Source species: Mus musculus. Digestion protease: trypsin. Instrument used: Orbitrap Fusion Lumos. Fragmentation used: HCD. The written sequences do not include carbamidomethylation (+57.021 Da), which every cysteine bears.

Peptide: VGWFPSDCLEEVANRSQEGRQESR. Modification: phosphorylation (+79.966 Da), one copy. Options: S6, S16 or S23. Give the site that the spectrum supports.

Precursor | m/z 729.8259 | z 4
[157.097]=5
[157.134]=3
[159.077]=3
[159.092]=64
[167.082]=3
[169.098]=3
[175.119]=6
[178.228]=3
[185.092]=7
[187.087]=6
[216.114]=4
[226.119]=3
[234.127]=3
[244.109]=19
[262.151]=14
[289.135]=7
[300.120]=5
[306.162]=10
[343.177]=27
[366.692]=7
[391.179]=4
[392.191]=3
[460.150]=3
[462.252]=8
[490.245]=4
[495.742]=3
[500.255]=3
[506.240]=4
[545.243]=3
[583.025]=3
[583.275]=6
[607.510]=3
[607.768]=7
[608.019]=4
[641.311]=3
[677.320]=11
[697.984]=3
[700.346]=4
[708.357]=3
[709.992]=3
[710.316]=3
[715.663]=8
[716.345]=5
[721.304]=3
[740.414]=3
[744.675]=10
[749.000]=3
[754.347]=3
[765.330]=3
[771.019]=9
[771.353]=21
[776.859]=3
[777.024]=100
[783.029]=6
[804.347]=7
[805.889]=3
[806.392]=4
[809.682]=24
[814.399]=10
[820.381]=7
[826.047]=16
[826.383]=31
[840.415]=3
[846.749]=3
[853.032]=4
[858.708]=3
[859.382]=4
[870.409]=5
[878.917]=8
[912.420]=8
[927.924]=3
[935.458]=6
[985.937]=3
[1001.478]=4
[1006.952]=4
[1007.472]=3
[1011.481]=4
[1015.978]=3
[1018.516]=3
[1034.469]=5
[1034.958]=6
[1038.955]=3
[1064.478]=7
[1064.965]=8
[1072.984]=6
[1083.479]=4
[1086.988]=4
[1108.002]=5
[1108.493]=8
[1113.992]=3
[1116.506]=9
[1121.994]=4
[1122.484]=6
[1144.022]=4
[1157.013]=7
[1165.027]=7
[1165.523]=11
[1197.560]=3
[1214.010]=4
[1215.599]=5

Result: site S16, VGWFPSDCLEEVANRS[Phospho]QEGRQESR. The modification must be on S16, not on S23, to fit y_2 at 262.151 and y_6^2+ at 366.692. Modification at S16 explains y_15^2+ at 927.924, y_17^2+ at 1064.478 and y_18^2+ at 1121.994; modification at S6 does not.

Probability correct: 0.98
Matched peaks: 159.092 imm W, 343.177 b_3, 809.682 y_20^3+, 771.353 b_7-H2O, 262.151 y_2, 1165.523 y_20-H3PO4^2+ isotope, 814.399 y_14-H3PO4^2+, 1116.506 y_19-H3PO4^2+, 462.252 a_4, 878.917 y_15-H3PO4^2+, 1165.027 y_20-H3PO4^2+, 1064.478 y_17^2+, 366.692 y_6^2+, 175.119 y_1, 1072.984 y_18-H3PO4^2+, 935.458 y_16-H3PO4^2+, 157.097 b_2, 300.120 int(PSD), 490.245 b_4, 1214.010 y_20^2+, 700.346 y_12-H3PO4^2+, 391.179 int(GWF), 1121.994 y_18^2+, 927.924 y_15^2+, 460.150 int(PSDC), 858.708 y_21^3+, 709.992 y_17^3+